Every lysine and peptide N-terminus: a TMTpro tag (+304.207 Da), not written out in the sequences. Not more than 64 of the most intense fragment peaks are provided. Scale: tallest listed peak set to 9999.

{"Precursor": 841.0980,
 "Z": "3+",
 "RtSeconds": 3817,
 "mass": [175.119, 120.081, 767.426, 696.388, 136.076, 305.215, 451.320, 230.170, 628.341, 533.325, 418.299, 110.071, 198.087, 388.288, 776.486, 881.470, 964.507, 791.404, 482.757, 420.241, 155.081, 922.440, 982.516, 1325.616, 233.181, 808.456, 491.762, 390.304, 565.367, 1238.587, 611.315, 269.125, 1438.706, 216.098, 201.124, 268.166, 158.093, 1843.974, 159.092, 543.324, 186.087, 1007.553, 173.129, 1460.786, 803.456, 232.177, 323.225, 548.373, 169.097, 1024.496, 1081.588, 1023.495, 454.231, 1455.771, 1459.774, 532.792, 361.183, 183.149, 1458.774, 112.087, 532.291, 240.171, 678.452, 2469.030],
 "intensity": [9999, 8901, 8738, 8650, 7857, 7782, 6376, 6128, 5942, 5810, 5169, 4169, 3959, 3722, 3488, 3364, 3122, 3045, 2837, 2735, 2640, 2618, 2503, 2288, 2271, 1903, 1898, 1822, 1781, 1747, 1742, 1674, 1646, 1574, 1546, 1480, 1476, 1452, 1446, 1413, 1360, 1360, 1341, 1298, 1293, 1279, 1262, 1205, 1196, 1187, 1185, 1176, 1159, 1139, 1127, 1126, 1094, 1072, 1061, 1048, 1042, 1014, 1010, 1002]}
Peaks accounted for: y1 = 175.119 | y3 = 361.183 | y6 = 628.341 | y7 = 791.404 | b1 = 420.241 | b2 = 533.325 | b3 = 696.388 | b4 = 767.426 | b5 = 881.470 | b6 = 982.516 | b7 = 1081.588 | y1-NH3 = 158.093 | y6-NH3 = 611.315 | b6-H2O = 964.507 | int. PGI = 268.166 | int. PGIAD = 454.231 | R-NH3 immonium = 112.087 | Y immonium = 136.076 | intact tag = 305.215
Shortlist:
1) DLYANTVLSGGSTM(ox)YPGIADR, 0.90
PTMs: oxidation on M14 | Chemical formula: C103[13C]7H174N26[15N]2O37S | Calculated monoisotopic mass: 2520.2491 Da | Share of listed intensity explained: 45% | Bonds covered: 11 of 20 | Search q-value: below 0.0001 | Protein match: Beta-actin-like protein 2 (ACTBL2, Q562R1) | Observed mass: 2520.272 Da | Order taken from the database: L8-M14, P16-I18, A19-D20

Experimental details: The analysed material came from Homo sapiens. The proteins underwent trypsin digestion. Instrument: Orbitrap Exploris 480; fragmentation: HCD.